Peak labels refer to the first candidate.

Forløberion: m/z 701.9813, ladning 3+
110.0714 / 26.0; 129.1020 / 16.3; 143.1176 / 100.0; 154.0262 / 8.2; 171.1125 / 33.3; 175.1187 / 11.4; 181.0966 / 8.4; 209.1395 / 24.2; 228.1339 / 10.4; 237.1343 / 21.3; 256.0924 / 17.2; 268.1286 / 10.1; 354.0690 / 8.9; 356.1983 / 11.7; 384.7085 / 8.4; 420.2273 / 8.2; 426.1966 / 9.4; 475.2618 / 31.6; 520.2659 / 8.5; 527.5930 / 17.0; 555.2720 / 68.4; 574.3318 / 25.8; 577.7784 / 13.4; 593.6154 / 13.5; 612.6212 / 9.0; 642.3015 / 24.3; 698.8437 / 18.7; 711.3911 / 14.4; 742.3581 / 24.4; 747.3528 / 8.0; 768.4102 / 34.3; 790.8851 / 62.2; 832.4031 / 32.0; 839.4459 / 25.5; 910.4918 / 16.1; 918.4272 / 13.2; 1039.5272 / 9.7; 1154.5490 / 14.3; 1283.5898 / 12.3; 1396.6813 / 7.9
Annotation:
  143.1176 a2
  790.8851 y15++
  768.4102 y7
  171.1125 b2
  832.4031 y16-H3PO4++
  475.2618 y4
  110.0714 imm. H
  574.3318 y5
  839.4459 y8
  742.3581 y14++
  642.3015 y12++
  209.1395 internal HV-CO
  237.1343 internal HV
  698.8437 y13++
  910.4918 y9
  711.3911 y6
  1154.5490 y11
  577.7784 y11++
  918.4272 y18-H3PO4++
  1283.5898 y12
  356.1983 y6++
  175.1187 y1
  228.1339 b3
  1039.5272 y10
  426.1966 b5-H3PO4
  354.0690 internal GDT[+79.9663]
  520.2659 y10++
  384.7085 y7++
  420.2273 y8++
  1396.6813 y13
Best candidate: GIGDT[+79.9663]PSLEDEAAGHVTQAR, almost certain
PTMs: phosphorylation on T5; Molecular formula: C83H135N26O36P; Calculated monoisotopic mass: 2102.9270 Da; Bond coverage: 15 of 19; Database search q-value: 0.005; Precursor neutral mass: 2102.922 Da; Order taken from the database: G1-I2, D4-T5, T17-A19

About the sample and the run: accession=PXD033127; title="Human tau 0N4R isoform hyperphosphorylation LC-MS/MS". The material is from Homo sapiens. Sample details: material: recombinant tau 0N4R protein; genotype: wild type tau; treatment: PKA then SAPK4 phosphorylation. Proteins were proteolysed with trypsin. Data acquired on Q Exactive.